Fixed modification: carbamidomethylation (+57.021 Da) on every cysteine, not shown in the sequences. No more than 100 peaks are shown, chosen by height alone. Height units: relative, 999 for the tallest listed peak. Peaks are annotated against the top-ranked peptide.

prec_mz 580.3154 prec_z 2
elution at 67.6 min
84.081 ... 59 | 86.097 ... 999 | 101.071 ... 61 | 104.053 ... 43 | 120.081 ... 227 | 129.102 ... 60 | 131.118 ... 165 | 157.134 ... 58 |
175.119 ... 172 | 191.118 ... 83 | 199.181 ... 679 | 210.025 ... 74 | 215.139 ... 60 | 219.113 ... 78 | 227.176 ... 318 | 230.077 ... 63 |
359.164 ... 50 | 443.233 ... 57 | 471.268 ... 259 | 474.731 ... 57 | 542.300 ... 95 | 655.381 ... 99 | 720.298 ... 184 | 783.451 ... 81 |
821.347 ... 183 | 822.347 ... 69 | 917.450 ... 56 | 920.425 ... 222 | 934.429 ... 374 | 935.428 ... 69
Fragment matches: 86.097: imm L/I, 101.071: imm Q, 120.081: imm F, 175.119: y(1), 191.118: a(2), 219.113: b(2), 471.268: y(4), 542.300: y(5), 655.381: y(6), 783.451: y(7)
Potential peptides:
1. FAGTQLAPAQR (0.99)
Modifications: none | Chemical formula: C51H82N16O15 | Monoisotopic mass: 1158.6146 Da | Precursor error: +1.5 ppm | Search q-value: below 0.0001 | Order not shown by the fragments: F1-A2, G3-T4, P8-Q10

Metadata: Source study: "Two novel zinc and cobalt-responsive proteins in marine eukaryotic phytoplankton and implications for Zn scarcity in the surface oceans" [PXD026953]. The proteins underwent trypsin digestion. Data acquired on Q Exactive.